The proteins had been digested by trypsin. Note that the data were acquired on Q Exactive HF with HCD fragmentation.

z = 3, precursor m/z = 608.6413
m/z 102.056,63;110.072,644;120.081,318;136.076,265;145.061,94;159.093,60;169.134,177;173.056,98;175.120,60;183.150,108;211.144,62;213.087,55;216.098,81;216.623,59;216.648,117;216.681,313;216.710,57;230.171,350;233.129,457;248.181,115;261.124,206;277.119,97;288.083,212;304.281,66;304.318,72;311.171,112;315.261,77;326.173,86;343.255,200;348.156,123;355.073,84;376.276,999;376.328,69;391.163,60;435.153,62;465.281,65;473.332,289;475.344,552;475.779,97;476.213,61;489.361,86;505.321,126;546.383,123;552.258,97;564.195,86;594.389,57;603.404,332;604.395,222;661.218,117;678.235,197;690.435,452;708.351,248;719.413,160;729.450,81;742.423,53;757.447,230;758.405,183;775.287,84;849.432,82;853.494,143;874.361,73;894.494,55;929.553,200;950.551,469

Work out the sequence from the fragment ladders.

Precursor m/z 608.6413, charge 3+, neutral mass 1822.902 Da.

y fragments, read from the C-terminus, starting with one water and one proton (19.018):
y1 376.276: +357.258 = K(+229.16)
y2 475.344: +99.068 = V
y3 546.383: +71.039 = A
y4 603.404: +57.021 = G
y5 690.435: +87.031 = S
y6 853.494: +163.059 = Y
y7 950.551: +97.057 = P
Interval from the last y ion to the full peptide (MH+): 873.36 = a gap of unknown composition

From a start of one proton (1.007), the b ions read from the N-terminal end:
b2 173.056: +172.049 = a gap that fits D + G (order open)
b3 288.083: +115.027 = D
b4 435.153: +147.070 = F
b5 564.195: +129.042 = E
b6 678.235: +114.040 = N
b7 775.287: +97.052 = P
b8 874.361: +99.074 = V

Sequence with mass gaps: [gap 172.049]DFENPVPYSGAVK[TMT6plex].

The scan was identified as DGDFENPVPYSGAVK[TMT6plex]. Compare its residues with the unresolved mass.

DG accounts for the 172.049 gap (calc. 172.048).
Whole peptide: calculated 1822.894 Da, measured 1822.902.

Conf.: 99%
Ion assignments:
102.056 → immonium E
120.081 → immonium F
136.076 → immonium Y
145.061 → a2
173.056 → b2
216.098 → internal-SGA
230.171 → whole tag
233.129 → internal-PY-CO
261.124 → internal-PY
277.119 → internal-FE
288.083 → b3
311.171 → internal-NPV
348.156 → internal-PYS
376.276 → y1
391.163 → internal-FEN
435.153 → b4
475.344 → y2
475.779 → y7(2+)
476.213 → internal-PYSGA
546.383 → y3
564.195 → b5
603.404 → y4
678.235 → b6
690.435 → y5
775.287 → b7
853.494 → y6
874.361 → b8
950.551 → y7